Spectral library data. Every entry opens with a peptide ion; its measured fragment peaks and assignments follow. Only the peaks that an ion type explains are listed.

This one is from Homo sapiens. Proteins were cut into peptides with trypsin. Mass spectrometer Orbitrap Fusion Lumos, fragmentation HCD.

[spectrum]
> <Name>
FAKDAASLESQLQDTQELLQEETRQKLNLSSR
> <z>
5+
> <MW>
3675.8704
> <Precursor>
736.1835
m/z (Th)  Rel. Int.  ion
216.098  632  internal SQ
242.150  307  internal QL
327.130  377  internal ESQ-H2O
345.142  210  internal ESQ
467.238  185  b9++
533.276  194  b5
576.310  183  y5
604.308  274  b6
666.371  186  y11++
673.331  336  b7-H2O
691.344  689  b7
730.896  488  y12++
763.400  253  y19+++
786.414  415  b8-H2O
794.924  999  y13++
804.425  499  b8
806.087  255  y20+++
806.418  561  y20+++ isotope
843.780  260  y21+++
851.465  983  y14++
908.008  743  y15++
933.467  403  b9
972.528  813  y16++
1036.556  401  y17++
1087.083  626  y18++
1087.581  976  y18++ isotope
1135.592  181  y19-H2O++
1144.597  894  y19++
1208.621  452  y20++
How sure: confident

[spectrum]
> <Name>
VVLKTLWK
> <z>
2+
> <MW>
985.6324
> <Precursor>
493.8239
m/z (Th)  Rel. Int.  ion
129.102  455  y1-H2O
130.086  132  y1-NH3
147.113  236  y1
159.092  307  Imm-W
171.149  999  a2
199.144  417  b2
333.193  258  y2
343.234  77  internal LKT
394.756  147  y6++
401.220  80  internal TLW
444.291  145  y7++
446.277  98  y3
456.319  67  internal LKTL
529.314  104  y4-H2O
547.325  335  y4
636.445  44  b6-H2O
654.456  52  b6
657.411  49  y5-H2O
675.420  382  y5
770.493  67  y6-H2O
788.503  851  y6
887.572  160  y7
How sure: confident